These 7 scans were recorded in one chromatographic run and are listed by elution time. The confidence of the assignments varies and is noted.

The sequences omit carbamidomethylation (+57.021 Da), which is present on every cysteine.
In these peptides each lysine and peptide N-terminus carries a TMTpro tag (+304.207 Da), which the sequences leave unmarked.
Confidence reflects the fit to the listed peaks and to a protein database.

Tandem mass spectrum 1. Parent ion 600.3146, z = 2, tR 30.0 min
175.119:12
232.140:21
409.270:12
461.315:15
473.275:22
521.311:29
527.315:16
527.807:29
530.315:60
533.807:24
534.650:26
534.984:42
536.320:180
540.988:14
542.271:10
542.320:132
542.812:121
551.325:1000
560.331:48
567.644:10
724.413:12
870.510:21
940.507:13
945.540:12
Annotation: [(175.119, "y(1)"), (232.140, "y(2)"), (461.315, "b(1)"), (542.271, "y(6)-H3PO4"), (870.510, "b(6)-H3PO4"), (551.325, "prec-H3PO4^2")]
Putative peptide: RVPGSS[Phospho]GR
Match probability: 0.50
Competing matches: RVPGS[Phospho]SGR, 0.50
The peaks do not settle the modification site.
Precursor neutral mass: 1198.615 Da

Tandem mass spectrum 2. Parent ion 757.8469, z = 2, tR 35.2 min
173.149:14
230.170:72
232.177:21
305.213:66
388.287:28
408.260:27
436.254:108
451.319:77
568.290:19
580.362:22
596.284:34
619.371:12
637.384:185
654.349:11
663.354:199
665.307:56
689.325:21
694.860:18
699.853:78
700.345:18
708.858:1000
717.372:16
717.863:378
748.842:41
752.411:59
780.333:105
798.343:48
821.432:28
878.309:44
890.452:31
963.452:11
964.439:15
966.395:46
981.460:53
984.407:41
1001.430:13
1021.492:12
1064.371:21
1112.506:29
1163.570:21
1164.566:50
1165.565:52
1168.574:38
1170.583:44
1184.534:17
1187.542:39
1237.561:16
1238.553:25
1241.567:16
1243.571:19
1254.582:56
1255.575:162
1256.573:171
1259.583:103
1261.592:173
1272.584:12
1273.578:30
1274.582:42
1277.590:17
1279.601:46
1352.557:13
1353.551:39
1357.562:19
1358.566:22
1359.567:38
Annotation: [(451.319, "y(1)"), (580.362, "y(2)"), (637.384, "y(3)"), (752.411, "y(4)"), (436.254, "b(1)"), (596.284, "b(2)"), (878.309, "b(4)"), (1064.371, "b(6)"), (619.371, "y(3)-H2O"), (821.432, "y(5)-H3PO4"), (981.460, "y(6)-H3PO4"), (665.307, "b(3)-H3PO4"), (780.333, "b(4)-H3PO4"), (966.395, "b(6)-H3PO4"), (408.260, "a(1)"), (568.290, "a(2)"), (708.858, "prec-H3PO4^2"), (748.842, "prec-H2O^2"), (305.213, "tag ion")]
Putative peptide: MCS[Phospho]DGEK
Match probability: 0.99
Theoretical neutral mass: 1513.6803 Da; Intensity explained: 46%; Precursor neutral mass: 1513.679 Da; Order not shown by the fragments: none

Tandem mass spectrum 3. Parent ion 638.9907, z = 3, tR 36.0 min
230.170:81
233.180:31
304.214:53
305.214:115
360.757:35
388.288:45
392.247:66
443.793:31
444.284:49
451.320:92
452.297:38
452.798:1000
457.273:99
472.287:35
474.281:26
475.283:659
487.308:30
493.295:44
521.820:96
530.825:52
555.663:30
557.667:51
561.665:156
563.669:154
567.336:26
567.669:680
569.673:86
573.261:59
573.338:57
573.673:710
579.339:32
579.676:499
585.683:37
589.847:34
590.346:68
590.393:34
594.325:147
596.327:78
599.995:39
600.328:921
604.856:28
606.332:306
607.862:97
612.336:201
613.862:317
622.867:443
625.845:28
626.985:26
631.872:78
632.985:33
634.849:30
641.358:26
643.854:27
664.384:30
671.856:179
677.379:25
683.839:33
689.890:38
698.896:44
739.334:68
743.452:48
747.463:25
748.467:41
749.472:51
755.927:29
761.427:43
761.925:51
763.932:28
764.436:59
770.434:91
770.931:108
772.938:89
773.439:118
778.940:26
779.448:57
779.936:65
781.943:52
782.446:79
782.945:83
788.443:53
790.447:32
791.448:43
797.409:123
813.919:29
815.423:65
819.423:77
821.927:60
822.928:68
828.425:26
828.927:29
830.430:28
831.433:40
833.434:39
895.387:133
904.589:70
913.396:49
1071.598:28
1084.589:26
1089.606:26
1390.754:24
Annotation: [(451.320, "y(1)"), (304.214, "y(2)^2"), (360.757, "y(3)^2"), (904.589, "y(5)"), (452.798, "y(5)^2"), (1071.598, "y(6)"), (671.856, "y(9)^2"), (392.247, "b(1)"), (573.261, "b(2)"), (590.393, "y(2)-NH3"), (443.793, "y(5)-H2O^2"), (444.284, "y(5)-NH3^2"), (487.308, "y(6)-H3PO4^2"), (530.825, "y(7)-H3PO4^2"), (622.867, "y(9)-H3PO4^2"), (475.283, "b(2)-H3PO4"), (739.334, "b(4)-H2O"), (913.396, "b(6)-H3PO4"), (683.839, "b(10)-H3PO4^2"), (606.332, "prec-H3PO4^3"), (632.985, "prec-H2O^3"), (305.214, "tag ion")]
Putative peptide: ST[Phospho]PSSS[Phospho]PSLRK
Match probability: 0.95
Theoretical neutral mass: 1913.9510 Da; Intensity explained: 32%; Precursor neutral mass: 1913.950 Da; Order not shown by the fragments: P3-S5, P7-S8

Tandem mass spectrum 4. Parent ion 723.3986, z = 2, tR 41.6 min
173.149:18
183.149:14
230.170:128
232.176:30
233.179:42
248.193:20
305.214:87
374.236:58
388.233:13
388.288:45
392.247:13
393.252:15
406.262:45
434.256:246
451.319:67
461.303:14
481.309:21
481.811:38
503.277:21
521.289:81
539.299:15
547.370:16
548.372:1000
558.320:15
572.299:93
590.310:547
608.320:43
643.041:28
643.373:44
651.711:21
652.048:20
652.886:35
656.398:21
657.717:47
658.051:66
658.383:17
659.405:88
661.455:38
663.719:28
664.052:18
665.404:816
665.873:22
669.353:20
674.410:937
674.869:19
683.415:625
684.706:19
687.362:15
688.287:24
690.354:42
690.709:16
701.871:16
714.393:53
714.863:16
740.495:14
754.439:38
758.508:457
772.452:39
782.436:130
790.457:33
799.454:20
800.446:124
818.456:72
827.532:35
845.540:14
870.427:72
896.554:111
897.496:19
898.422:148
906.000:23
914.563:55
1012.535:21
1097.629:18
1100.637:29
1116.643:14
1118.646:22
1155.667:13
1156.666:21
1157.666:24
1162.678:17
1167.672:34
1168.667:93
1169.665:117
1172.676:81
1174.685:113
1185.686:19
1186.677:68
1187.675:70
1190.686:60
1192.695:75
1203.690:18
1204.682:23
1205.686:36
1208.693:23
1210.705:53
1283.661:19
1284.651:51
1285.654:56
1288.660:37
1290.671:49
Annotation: [(451.319, "y(1)"), (548.372, "y(2)"), (661.455, "y(3)"), (758.508, "y(4)"), (1012.535, "y(6)"), (434.256, "b(1)"), (521.289, "b(2)"), (688.287, "b(3)"), (898.422, "b(5)"), (740.495, "y(4)-H2O"), (827.532, "y(5)-H3PO4"), (914.563, "y(6)-H3PO4"), (503.277, "b(2)-H2O"), (590.310, "b(3)-H3PO4"), (687.362, "b(4)-H3PO4"), (800.446, "b(5)-H3PO4"), (897.496, "b(6)-H3PO4"), (406.262, "a(1)"), (870.427, "a(5)"), (674.410, "prec-H3PO4^2"), (714.393, "prec-H2O^2"), (305.214, "tag ion")]
Putative peptide: ESS[Phospho]PLPK
Match probability: 0.95
Theoretical neutral mass: 1444.7824 Da; Intensity explained: 48%; Precursor neutral mass: 1444.783 Da; Order not shown by the fragments: none

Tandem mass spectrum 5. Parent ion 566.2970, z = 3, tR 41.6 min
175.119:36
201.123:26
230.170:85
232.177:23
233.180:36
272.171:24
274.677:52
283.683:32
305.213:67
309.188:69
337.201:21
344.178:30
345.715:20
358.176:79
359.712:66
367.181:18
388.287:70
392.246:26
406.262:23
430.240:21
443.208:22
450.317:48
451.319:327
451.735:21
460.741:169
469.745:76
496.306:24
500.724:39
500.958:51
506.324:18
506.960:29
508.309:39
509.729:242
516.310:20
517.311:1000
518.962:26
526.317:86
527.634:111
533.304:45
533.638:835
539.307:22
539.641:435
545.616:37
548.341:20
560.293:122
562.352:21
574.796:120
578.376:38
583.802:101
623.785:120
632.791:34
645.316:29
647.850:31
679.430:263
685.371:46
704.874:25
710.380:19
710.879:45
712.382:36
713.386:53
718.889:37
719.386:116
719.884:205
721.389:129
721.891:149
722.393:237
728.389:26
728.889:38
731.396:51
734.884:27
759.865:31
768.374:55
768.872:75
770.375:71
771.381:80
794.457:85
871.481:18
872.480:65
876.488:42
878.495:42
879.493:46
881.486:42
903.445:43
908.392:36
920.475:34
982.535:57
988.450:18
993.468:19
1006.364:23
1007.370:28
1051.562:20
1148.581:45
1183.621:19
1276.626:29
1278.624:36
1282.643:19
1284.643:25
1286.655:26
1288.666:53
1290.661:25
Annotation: [(451.319, "y(1)"), (679.430, "y(3)"), (794.457, "y(4)"), (881.486, "y(5)"), (982.535, "y(6)"), (392.246, "b(1)"), (548.341, "b(2)"), (274.677, "b(2)^2"), (358.176, "b(3)^2"), (509.729, "b(6)^2"), (623.785, "b(8)^2"), (1051.562, "y(7)-H3PO4"), (309.188, "b(3)-H3PO4^2"), (359.712, "b(4)-H3PO4^2"), (443.208, "b(5)-H2O^2"), (920.475, "b(6)-H3PO4"), (460.741, "b(6)-H3PO4^2"), (500.724, "b(6)-H2O^2"), (1148.581, "b(8)-H3PO4"), (574.796, "b(8)-H3PO4^2"), (533.638, "prec-H3PO4^3"), (560.293, "prec-H2O^3"), (305.213, "tag ion")]
Putative peptide: SRS[Phospho]TSDLDK
Match probability: 0.98
Theoretical neutral mass: 1695.8690 Da; Intensity explained: 37%; Precursor neutral mass: 1695.869 Da; Order not shown by the fragments: L7-D8

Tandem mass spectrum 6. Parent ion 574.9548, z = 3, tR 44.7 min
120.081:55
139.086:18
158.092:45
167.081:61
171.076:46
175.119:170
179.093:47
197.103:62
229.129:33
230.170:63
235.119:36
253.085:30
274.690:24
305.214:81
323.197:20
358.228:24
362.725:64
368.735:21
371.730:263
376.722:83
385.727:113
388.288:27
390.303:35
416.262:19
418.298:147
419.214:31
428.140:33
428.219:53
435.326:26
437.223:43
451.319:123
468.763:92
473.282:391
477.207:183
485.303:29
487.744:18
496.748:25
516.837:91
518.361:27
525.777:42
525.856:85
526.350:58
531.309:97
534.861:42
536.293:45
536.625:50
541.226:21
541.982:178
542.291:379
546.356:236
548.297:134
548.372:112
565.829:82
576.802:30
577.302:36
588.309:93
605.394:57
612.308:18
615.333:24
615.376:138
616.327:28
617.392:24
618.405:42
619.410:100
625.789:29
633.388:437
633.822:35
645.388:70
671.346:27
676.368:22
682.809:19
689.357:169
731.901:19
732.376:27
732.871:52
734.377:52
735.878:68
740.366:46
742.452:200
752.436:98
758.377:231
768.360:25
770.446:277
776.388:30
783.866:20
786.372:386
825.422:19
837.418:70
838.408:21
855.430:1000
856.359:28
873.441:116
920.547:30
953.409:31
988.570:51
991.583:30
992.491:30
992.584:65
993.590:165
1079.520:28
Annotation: [(175.119, "y(1)"), (416.262, "y(4)"), (473.282, "y(5)"), (588.309, "y(6)"), (689.357, "y(7)"), (856.359, "y(8)"), (953.409, "y(9)"), (477.207, "y(9)^2"), (418.298, "b(1)"), (546.356, "b(2)"), (633.388, "b(3)"), (770.446, "b(4)"), (385.727, "b(4)^2"), (625.789, "b(8)^2"), (682.809, "b(10)^2"), (158.092, "y(1)-NH3"), (229.129, "y(2)-NH3"), (671.346, "y(7)-H2O"), (758.377, "y(8)-H3PO4"), (855.430, "y(9)-H3PO4"), (428.219, "y(9)-H3PO4^2"), (992.491, "y(10)-H3PO4"), (496.748, "y(10)-H3PO4^2"), (1079.520, "y(11)-H3PO4"), (615.376, "b(3)-H2O"), (752.436, "b(4)-H2O"), (376.722, "b(4)-H2O^2"), (468.763, "b(6)-H3PO4^2"), (576.802, "b(8)-H3PO4^2"), (633.822, "b(10)-H3PO4^2"), (390.303, "a(1)"), (518.361, "a(2)"), (605.394, "a(3)"), (742.452, "a(4)"), (542.291, "prec-H3PO4^3"), (235.119, "internal HP"), (305.214, "tag ion"), (577.302, "b(8)-H3PO4^2 iso1")]
Putative peptide: LQSHPS[Phospho]TDGGLAR
Match probability: 0.99
Theoretical neutral mass: 1721.8423 Da; Intensity explained: 58%; Precursor neutral mass: 1721.843 Da; Order not shown by the fragments: L11-A12

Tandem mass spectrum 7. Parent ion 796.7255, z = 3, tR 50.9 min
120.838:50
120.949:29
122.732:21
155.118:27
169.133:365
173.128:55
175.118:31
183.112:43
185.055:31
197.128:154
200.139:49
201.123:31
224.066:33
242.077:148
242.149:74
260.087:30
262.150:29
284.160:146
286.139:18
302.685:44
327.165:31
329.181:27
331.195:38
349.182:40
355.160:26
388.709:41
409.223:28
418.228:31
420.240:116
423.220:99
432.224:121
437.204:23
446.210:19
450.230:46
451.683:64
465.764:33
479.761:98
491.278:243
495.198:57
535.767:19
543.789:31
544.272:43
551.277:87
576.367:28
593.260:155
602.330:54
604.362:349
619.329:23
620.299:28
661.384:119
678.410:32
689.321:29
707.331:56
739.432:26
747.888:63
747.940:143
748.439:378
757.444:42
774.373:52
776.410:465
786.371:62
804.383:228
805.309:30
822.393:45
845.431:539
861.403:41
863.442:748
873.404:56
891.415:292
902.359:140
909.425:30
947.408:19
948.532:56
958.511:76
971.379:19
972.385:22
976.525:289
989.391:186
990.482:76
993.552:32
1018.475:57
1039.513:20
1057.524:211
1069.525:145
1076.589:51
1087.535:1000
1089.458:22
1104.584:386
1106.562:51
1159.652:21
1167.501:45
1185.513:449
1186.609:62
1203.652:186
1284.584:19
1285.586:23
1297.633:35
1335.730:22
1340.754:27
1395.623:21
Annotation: [(175.118, "y(1)"), (262.150, "y(2)"), (349.182, "y(3)"), (450.230, "y(4)"), (551.277, "y(5)"), (805.309, "y(7)"), (902.359, "y(8)"), (451.683, "y(8)^2"), (989.391, "y(9)"), (495.198, "y(9)^2"), (1185.513, "y(11)"), (593.260, "y(11)^2"), (1284.584, "y(12)"), (420.240, "b(1)"), (491.278, "b(2)"), (604.362, "b(3)"), (661.384, "b(4)"), (776.410, "b(5)"), (863.442, "b(6)"), (976.525, "b(7)"), (1104.584, "b(8)"), (1203.652, "b(9)"), (432.224, "y(4)-H2O"), (620.299, "y(6)-H3PO4"), (707.331, "y(7)-H3PO4"), (804.383, "y(8)-H3PO4"), (891.415, "y(9)-H3PO4"), (971.379, "y(9)-H2O"), (446.210, "y(9)-H3PO4^2"), (990.482, "y(10)-H3PO4"), (1087.535, "y(11)-H3PO4"), (1167.501, "y(11)-H2O"), (544.272, "y(11)-H3PO4^2"), (1395.623, "y(13)-NH3"), (845.431, "b(6)-H2O"), (958.511, "b(7)-H2O"), (576.367, "a(3)"), (948.532, "a(7)"), (1076.589, "a(8)"), (169.133, "internal VP-CO"), (173.128, "internal SL-CO"), (183.112, "internal SL-H2O"), (197.128, "internal VP"), (201.123, "internal SL"), (242.077, "internal GDS-H2O"), (242.149, "internal LQ"), (260.087, "internal GDS"), (284.160, "internal PVS"), (286.139, "internal LGD"), (329.181, "internal SLQ"), (972.385, "y(9)-H2O iso1"), (1285.586, "y(12) iso1")]
Putative peptide: DALGDSLQVPVSPSS[Phospho]TTSSR
Match probability: 0.65
Competing matches: DALGDSLQVPVSPS[Phospho]STTSSR, 0.30
The peaks do not settle the modification site.
Precursor neutral mass: 2387.155 Da

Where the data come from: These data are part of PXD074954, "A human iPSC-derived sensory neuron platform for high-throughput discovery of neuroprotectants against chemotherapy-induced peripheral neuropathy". The sample analysed here came from Homo sapiens. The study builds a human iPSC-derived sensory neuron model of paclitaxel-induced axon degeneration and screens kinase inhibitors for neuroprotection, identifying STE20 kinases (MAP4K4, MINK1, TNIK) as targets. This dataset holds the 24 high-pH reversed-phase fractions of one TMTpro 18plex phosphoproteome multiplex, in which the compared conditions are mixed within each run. Recorded for this sample: run type: fraction series; extract: Fe-NTA phosphopeptide enrichment; fraction: 4. The peptides come from proteins digested with trypsin. Spectra were acquired by HCD fragmentation; the instrument was Orbitrap Ascend.